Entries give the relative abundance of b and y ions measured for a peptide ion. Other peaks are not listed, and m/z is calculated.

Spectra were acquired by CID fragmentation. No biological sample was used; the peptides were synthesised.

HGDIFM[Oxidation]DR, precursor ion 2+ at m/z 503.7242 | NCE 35
175.119(28%) [y1]
195.088(31%) [b2]
285.637(3%) [b5^2]
290.146(3%) [y2]
292.628(15%) [y4^2]
310.115(31%) [b3]
349.171(2%) [y5^2]
416.668(3%) [b7^2]
423.199(28%) [b4]
437.181(8%) [y3]
570.267(9%) [b5]
584.250(40%) [y4]
697.334(44%) [y5]
717.302(7%) [b6]
812.361(54%) [y6]
832.329(33%) [b7]
869.382(100%) [y7]

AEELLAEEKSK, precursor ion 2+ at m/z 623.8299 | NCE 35
201.087(22%) [b2]
234.145(7%) [y2]
310.666(2%) [y5^2]
330.130(26%) [b3]
346.185(2%) [y6^2]
362.240(11%) [y3]
402.727(4%) [y7^2]
443.214(24%) [b4]
459.269(13%) [y8^2]
491.282(23%) [y4]
507.261(3%) [b9^2]
523.790(47%) [y9^2]
550.777(5%) [b10^2]
556.298(21%) [b5]
588.311(20%) [y10^2]
627.335(1%) [b6]
691.362(100%) [y6]
756.377(8%) [b7]
804.446(69%) [y7]
885.420(8%) [b8]
917.530(22%) [y8]
1013.515(1%) [b9]
1046.573(15%) [y9]
1100.547(7%) [b10]

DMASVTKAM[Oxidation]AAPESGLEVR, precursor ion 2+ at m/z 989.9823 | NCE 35
405.144(2%) [b4]
504.212(2%) [b5]
573.336(3%) [y5]
588.290(2%) [y11^2]
605.260(5%) [b6]
660.367(14%) [y6]
687.856(3%) [y13^2]
733.355(3%) [b7]
738.380(10%) [y14^2]
787.914(5%) [y15^2]
788.871(3%) [b16^2]
789.410(2%) [y7]
804.392(13%) [b8]
831.430(6%) [y16^2]
866.949(8%) [y17^2]
886.463(84%) [y8]
902.926(5%) [b18^2]
932.469(29%) [y18^2]
951.427(10%) [b9]
957.500(100%) [y9]
1022.465(5%) [b10]
1028.537(24%) [y10]
1093.502(13%) [b11]
1175.573(19%) [y11]
1246.610(32%) [y12]
1319.597(3%) [b13]
1374.705(8%) [y13]
1475.752(10%) [y14]
1705.777(3%) [b17]
1804.846(2%) [b18]

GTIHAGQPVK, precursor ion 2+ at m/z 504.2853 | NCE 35
147.113(4%) [y1]
246.181(2%) [y2]
343.234(34%) [y3]
368.709(100%) [y7^2]
381.698(20%) [b8^2]
409.219(23%) [b4]
425.251(41%) [y8^2]
431.233(9%) [b9^2]
471.293(4%) [y4]
475.775(7%) [y9^2]
480.257(34%) [b5]
528.314(39%) [y5]
537.278(4%) [b6]
599.351(61%) [y6]
665.337(32%) [b7]
736.410(27%) [y7]
849.494(2%) [y8]
861.458(25%) [b9]

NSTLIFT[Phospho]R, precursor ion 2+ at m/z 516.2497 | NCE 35
175.119(6%) [y1]
202.082(26%) [b2]
303.130(11%) [b3]
356.133(9%) [y2]
365.188(11%) [y5^2]
415.712(4%) [y6^2]
416.214(34%) [b4]
459.228(100%) [y7^2]
503.201(70%) [y3]
529.298(18%) [b5]
616.285(89%) [y4]
676.366(5%) [b6]
729.370(64%) [y5]
830.417(43%) [y6]
857.380(1%) [b7]
917.449(8%) [y7]

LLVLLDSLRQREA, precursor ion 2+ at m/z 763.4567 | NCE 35
227.175(9%) [b2]
326.244(15%) [b3]
375.199(4%) [y3]
430.241(100%) [y7^2]
439.328(12%) [b4]
487.754(4%) [y8^2]
503.257(13%) [y4]
512.332(1%) [b9^2]
544.296(4%) [y9^2]
552.412(4%) [b5]
600.838(12%) [y10^2]
650.373(16%) [y11^2]
654.411(40%) [b11^2]
659.358(7%) [y5]
667.439(13%) [b6]
706.915(15%) [y12^2]
718.933(94%) [b12^2]
754.471(21%) [b7]
859.474(34%) [y7]
867.555(3%) [b8]
974.501(9%) [y8]
1023.656(15%) [b9]
1087.585(6%) [y9]
1151.715(4%) [b10]
1307.816(3%) [b11]

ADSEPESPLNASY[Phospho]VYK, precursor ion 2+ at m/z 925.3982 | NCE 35
310.176(2%) [y2]
403.146(2%) [b4]
409.245(3%) [y3]
500.199(2%) [b5]
611.281(3%) [y10^2]
629.241(4%) [b6]
652.274(3%) [y4]
716.273(8%) [b7]
724.329(100%) [y12^2]
739.306(6%) [y5]
788.850(3%) [y13^2]
810.343(6%) [y6]
832.366(6%) [y14^2]
889.880(1%) [y15^2]
1037.470(2%) [y8]
1040.453(2%) [b10]
1111.490(3%) [b11]
1134.523(34%) [y9]
1198.522(1%) [b12]
1221.555(19%) [y10]
1441.552(2%) [b13]
1447.651(24%) [y12]
1540.620(4%) [b14]
1703.684(2%) [b15]

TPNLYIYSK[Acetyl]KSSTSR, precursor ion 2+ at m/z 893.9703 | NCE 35
262.151(1%) [y2]
313.151(4%) [b3]
363.199(6%) [y3]
426.235(10%) [b4]
450.231(8%) [y4]
461.751(2%) [y8^2]
537.263(33%) [y5]
543.283(3%) [y9^2]
561.795(2%) [b9^2]
589.298(12%) [b5]
599.825(2%) [y10^2]
625.843(1%) [b10^2]
665.358(21%) [y6]
669.359(1%) [b11^2]
681.357(8%) [y11^2]
702.382(12%) [b6]
712.875(2%) [b12^2]
737.899(15%) [y12^2]
763.398(3%) [b13^2]
794.920(37%) [y13^2]
806.914(2%) [b14^2]
835.463(15%) [y7]
843.446(22%) [y14^2]
865.445(13%) [b7]
922.495(51%) [y8]
952.477(2%) [b8]
1085.559(100%) [y9]
1122.583(9%) [b9]
1198.643(74%) [y10]
1250.678(8%) [b10]
1337.710(5%) [b11]
1361.706(54%) [y11]
1424.742(3%) [b12]
1474.790(8%) [y12]
1525.790(3%) [b13]
1588.833(4%) [y13]
1612.822(1%) [b14]

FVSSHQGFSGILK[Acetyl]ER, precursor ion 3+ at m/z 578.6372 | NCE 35
247.144(9%) [b2]
294.179(10%) [y4^2]
304.162(10%) [y2]
350.721(4%) [y5^2]
379.232(4%) [y6^2]
422.748(6%) [y7^2]
445.711(6%) [b8^2]
474.267(38%) [y3]
489.227(5%) [b9^2]
496.282(1%) [y8^2]
517.738(9%) [b10^2]
524.793(3%) [y9^2]
558.267(2%) [b5]
587.351(59%) [y4]
630.822(25%) [b12^2]
657.352(3%) [y11^2]
686.326(1%) [b6]
700.435(7%) [y5]
715.875(9%) [b13^2]
743.347(1%) [b7]
744.384(100%) [y13^2]
757.457(12%) [y6]
780.396(3%) [b14^2]
793.918(3%) [y14^2]
844.489(8%) [y7]
890.416(6%) [b8]
977.448(4%) [b9]
1034.469(7%) [b10]
1048.579(2%) [y9]
1147.553(6%) [b11]

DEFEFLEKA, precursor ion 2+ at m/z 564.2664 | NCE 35
218.150(20%) [y2]
245.077(45%) [b2]
347.193(17%) [y3]
392.145(16%) [b3]
442.232(12%) [y7^2]
460.277(18%) [y4]
506.753(2%) [y8^2]
519.743(74%) [b8^2]
521.188(32%) [b4]
607.345(29%) [y5]
668.256(25%) [b5]
736.388(32%) [y6]
781.340(34%) [b6]
883.456(83%) [y7]
910.383(100%) [b7]
1038.478(8%) [b8]

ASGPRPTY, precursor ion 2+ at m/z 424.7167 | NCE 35
159.076(26%) [b2]
182.081(33%) [y1]
216.098(2%) [b3]
283.129(3%) [y2]
317.171(15%) [y5^2]
334.180(7%) [b7^2]
345.682(83%) [y6^2]
380.182(32%) [y3]
389.198(35%) [y7^2]
469.252(32%) [b5]
536.283(8%) [y4]
566.305(2%) [b6]
633.336(32%) [y5]
667.352(48%) [b7]
690.357(100%) [y6]
777.389(9%) [y7]

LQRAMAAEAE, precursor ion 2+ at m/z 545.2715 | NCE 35
219.098(29%) [y2]
242.150(4%) [b2]
348.140(10%) [y3]
371.705(4%) [b7^2]
398.251(12%) [b3]
419.177(11%) [y4]
424.700(3%) [y8^2]
436.226(26%) [b8^2]
469.288(6%) [b4]
471.745(100%) [b9^2]
488.729(13%) [y9^2]
490.214(13%) [y5]
600.329(26%) [b5]
621.255(3%) [y6]
671.366(29%) [b6]
692.292(4%) [y7]
742.403(53%) [b7]
848.393(10%) [y8]
871.445(83%) [b8]
942.483(29%) [b9]